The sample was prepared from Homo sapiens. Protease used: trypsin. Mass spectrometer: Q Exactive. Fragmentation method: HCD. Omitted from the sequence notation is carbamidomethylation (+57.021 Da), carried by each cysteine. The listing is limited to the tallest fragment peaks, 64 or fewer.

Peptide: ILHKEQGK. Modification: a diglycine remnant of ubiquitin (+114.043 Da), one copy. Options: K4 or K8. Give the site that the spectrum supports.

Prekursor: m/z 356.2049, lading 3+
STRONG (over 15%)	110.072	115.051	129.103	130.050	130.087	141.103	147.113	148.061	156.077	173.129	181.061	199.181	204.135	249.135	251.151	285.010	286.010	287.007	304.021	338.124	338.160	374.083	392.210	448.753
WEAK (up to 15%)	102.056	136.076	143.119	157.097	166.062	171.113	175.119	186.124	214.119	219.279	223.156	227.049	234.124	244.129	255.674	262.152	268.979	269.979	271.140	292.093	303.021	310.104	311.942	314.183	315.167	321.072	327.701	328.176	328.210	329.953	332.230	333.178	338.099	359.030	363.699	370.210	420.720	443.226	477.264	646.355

y1 at 147.113 and y2 at 204.135: consistent with K4, not with K8. Answer: K4 (ILHK(gg)EQGK).

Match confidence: 99%
Fragment annotation: 102.056: imm E, 110.072: imm H, 129.103: y1-H2O, 130.087: y1-NH3, 147.113: y1, 186.124: y2-H2O, 199.181: a2, 204.135: y2, 314.183: y3-H2O, 315.167: y3-NH3, 420.720: y6^2, 443.226: y4-H2O, 477.264: y7^2